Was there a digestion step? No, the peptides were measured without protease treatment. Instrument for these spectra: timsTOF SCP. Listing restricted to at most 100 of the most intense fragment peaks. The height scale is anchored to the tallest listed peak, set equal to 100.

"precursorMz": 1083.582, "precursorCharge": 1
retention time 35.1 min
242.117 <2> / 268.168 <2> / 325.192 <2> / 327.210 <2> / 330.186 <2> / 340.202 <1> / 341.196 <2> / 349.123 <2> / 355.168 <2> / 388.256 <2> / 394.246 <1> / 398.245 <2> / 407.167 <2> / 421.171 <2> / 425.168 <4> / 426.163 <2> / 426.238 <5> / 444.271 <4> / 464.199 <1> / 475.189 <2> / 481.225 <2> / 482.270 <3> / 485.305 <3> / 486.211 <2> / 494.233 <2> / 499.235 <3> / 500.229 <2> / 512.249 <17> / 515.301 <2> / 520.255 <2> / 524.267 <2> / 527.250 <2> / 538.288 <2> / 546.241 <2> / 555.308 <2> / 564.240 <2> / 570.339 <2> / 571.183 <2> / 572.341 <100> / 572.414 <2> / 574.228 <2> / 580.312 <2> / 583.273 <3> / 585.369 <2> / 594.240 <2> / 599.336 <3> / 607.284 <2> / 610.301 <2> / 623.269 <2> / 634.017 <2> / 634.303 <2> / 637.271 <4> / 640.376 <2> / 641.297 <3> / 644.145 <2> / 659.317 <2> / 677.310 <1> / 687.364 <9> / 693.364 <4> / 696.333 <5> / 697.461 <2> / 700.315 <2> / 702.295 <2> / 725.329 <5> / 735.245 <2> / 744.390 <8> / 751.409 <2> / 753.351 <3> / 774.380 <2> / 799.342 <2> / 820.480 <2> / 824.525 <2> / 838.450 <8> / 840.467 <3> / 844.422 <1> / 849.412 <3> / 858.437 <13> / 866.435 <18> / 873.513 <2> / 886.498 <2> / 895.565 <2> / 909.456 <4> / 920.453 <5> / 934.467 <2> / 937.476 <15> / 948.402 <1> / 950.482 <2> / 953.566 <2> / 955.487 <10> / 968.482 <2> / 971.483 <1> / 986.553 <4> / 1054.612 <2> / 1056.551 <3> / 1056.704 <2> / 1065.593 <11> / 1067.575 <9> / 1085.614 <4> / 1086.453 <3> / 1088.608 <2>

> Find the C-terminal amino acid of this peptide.
K = lysine.

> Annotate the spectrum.
y4 at 388.256, y6 +PS at 572.341, y7 +D at 687.364, y8 +G at 744.390, y9 +N at 858.437, b3 +PKN at 340.202, b5 +GD at 512.249, b7 +PS at 696.333, b8 +G at 753.351, b9 +L at 866.435, b10 +A at 937.476, y6-NH3 at 555.308, b5-H2O at 494.233, b9-NH3 at 849.412, b10-NH3 at 920.453, a9 at 838.450, p-H2O at 1065.593, internal PSG at 242.117, internal PSGLA at 426.238

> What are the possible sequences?
PKNGDPSGLAK (99%)

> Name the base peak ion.
It is y6 at m/z 572.341: the last 6 residues (PSGLAK), charge 1+.

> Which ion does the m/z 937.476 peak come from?
m/z 937.476 is identified as b10, representing the first 10 residues (PKNGDPSGLA), charge 1+.

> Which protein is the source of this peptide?
Phosphatidate phosphatase LPIN1 (LPIN1, Q14693), residues 415 to 425.

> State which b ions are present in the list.
b3, b5, b7, b8, b9 and b10.